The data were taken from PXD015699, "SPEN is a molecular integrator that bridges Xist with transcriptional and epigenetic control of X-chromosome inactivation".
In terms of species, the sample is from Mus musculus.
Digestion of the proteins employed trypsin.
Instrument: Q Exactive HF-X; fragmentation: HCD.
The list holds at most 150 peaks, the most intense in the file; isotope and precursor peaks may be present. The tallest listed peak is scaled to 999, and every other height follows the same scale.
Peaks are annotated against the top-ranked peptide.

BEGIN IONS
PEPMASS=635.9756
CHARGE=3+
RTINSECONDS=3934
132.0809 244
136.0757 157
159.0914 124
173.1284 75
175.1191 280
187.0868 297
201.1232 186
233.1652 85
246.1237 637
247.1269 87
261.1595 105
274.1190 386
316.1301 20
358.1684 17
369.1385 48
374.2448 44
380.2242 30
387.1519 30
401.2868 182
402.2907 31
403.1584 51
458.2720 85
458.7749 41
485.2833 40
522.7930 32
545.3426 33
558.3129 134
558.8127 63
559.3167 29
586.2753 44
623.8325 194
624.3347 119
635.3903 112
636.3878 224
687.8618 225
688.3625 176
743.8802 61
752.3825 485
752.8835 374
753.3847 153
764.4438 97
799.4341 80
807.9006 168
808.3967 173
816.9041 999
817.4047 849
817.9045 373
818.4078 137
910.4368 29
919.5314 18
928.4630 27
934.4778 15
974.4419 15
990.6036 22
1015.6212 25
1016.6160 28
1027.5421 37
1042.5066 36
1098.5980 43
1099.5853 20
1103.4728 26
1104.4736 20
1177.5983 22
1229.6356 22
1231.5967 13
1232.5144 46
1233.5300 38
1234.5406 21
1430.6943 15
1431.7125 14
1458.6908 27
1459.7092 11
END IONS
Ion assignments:
175.1191 y1 +R
401.2868 y3 +LI
380.2242 y6^2 +RSD
458.2720 y8^2 +VG
522.7930 y9^2 +E
558.3129 y10^2 +A
623.8325 y11^2 +M
687.8618 y12^2 +Q
752.3825 y13^2 +E
816.9041 y14^2 +E
274.1190 b2 +SW
403.1584 b3 +E
799.4341 y7-NH3
1098.5980 y10-NH3
1229.6356 y11-NH3
807.9006 y14-H2O^2
246.1237 a2
316.1301 int. WE
369.1385 int. EEQ-H2O
387.1519 int. EEQ
159.0914 imm W
247.1269 a2 13C
402.2907 y3 13C
458.7749 y8^2 13C
558.8127 y10^2 13C
559.3167 y10^2 13C2
624.3347 y11^2 13C
688.3625 y12^2 13C
752.8835 y13^2 13C
753.3847 y13^2 13C2
808.3967 y14-H2O^2 13C
817.4047 y14^2 13C
817.9045 y14^2 13C2
818.4078 y14^2 13C3
Proposed sequence: SWEEQMAEVGRSDLIR (prob. 99%)
Share of listed intensity explained: 75%
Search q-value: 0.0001
Organism: Mus musculus
Order not fixed by the main ion series: S1-W2, V9-G10, R11-D13